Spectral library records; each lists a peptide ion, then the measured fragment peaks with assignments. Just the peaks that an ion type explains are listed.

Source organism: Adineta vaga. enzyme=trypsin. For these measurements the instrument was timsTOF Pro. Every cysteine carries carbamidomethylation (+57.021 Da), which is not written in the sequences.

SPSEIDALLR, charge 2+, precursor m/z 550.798
<peaks>
916.510|999 = y8+
700.435|865 = y6+
829.480|697 = y7+
587.351|659 = y5+
507.286|461 = y9++
383.157|179 = b4-H2O+
472.323|138 = y4+
401.169|100 = b4+
314.135|89 = int. PSE
629.278|82 = b6+
498.285|81 = y9-H2O++
899.495|69 = y8-NH3+
898.510|61 = y8-H2O+
254.114|45 = b3-H2O+
449.755|44 = y8-H2O++
445.196|42 = int. SEID
926.493|34 = b9+
</peaks>
How sure: 0.99

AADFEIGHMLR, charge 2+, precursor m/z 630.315
<peaks>
613.324|999 = y5+
726.409|711 = y6+
855.449|486 = y7+
556.303|206 = y4+
534.220|199 = b5+
1117.548|177 = y9+
1002.522|168 = y8+
419.246|162 = y3+
559.279|150 = y9++
258.107|146 = b3+
594.797|127 = y10++
377.182|117 = a4+
235.107|92 = int. DF-CO
277.119|65 = int. FE
392.148|61 = int. DFE
501.763|56 = y8++
463.183|55 = int. ADFE
334.142|48 = int. ADF
428.229|45 = y7++
837.443|38 = y7-H2O+
405.180|31 = b4+
263.102|30 = int. DF
841.384|27 = b8+
249.123|24 = int. FE-CO
506.229|23 = a5+
838.424|22 = y7-NH3+
363.709|21 = y6++
505.233|20 = int. DFEI
439.214|20 = int. IGHM
288.202|19 = y2+
709.391|19 = y6-NH3+
271.176|18 = y2-NH3+
492.760|18 = y8-H2O++
621.312|17 = precursor-H2O++
1100.520|15 = y9-NH3+
</peaks>
How sure: 0.99

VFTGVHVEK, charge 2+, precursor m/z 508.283
<peaks>
769.422|999 = y7+
668.375|432 = y6+
623.320|337 = b6-H2O+
395.206|284 = int. TGVH
916.490|268 = y8+
494.270|261 = y4-H2O+
512.281|257 = y4+
641.338|190 = b6+
611.352|65 = y5+
366.174|54 = int. HVE
276.151|53 = y2+
751.418|49 = y7-H2O+
219.148|43 = a2+
613.347|42 = a6+
458.743|38 = y8++
306.147|31 = int. FTG
</peaks>
How sure: 0.99